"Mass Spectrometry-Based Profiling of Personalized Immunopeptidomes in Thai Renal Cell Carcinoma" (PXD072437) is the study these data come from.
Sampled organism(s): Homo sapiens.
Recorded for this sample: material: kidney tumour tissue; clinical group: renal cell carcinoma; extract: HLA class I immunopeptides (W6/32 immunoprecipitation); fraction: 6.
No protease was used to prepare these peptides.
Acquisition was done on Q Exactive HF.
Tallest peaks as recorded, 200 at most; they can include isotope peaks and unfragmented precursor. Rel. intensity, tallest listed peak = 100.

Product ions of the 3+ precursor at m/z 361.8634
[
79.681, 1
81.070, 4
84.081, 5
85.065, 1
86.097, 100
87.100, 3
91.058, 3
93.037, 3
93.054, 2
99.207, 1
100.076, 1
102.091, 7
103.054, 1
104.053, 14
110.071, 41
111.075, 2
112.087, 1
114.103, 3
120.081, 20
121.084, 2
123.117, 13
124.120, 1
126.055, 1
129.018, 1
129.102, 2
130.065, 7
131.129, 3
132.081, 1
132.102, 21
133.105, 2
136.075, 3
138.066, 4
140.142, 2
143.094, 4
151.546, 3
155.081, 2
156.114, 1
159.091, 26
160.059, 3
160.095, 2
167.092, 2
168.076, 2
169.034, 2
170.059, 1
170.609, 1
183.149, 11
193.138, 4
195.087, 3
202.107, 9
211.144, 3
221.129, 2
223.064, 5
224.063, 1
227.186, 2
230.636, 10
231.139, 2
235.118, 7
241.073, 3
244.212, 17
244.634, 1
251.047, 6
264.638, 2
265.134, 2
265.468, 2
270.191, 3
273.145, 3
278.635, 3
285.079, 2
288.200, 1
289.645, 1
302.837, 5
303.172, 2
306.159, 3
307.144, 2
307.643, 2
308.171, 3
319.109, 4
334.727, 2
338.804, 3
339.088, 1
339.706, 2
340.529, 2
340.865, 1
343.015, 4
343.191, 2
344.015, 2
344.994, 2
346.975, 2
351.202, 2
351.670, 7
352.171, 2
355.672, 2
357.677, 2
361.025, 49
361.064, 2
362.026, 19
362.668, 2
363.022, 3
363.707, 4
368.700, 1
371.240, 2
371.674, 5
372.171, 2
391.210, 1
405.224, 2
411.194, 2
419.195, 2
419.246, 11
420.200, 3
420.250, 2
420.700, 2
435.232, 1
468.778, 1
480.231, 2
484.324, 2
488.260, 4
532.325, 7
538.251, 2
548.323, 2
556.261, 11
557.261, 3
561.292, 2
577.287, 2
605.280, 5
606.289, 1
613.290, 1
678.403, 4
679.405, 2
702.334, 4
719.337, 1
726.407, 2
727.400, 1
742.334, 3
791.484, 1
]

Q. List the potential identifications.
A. HPPSHWPLI (probable, 90%)

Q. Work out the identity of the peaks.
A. 86.097 immonium L/I; 87.100 immonium L/I M+1; 110.071 immonium H; 111.075 immonium H M+1; 132.102 y1; 133.105 y1 M+1; 159.091 immonium W; 160.095 immonium W M+1; 183.149 PL-CO internal; 211.144 PL internal; 235.118 b2; 278.635 b5++; 371.674 b6++; 411.194 b7-H2O++; 420.200 b7++; 420.700 b7++ M+1; 538.251 b5-H2O; 556.261 b5; 557.261 b5 M+1; 605.280 PPSHW internal; 702.334 PPSHWP internal; 742.334 b6

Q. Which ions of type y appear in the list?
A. y1.

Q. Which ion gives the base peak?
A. The peak at m/z 86.097 is immonium L/I: the immonium ion of leucine or isoleucine.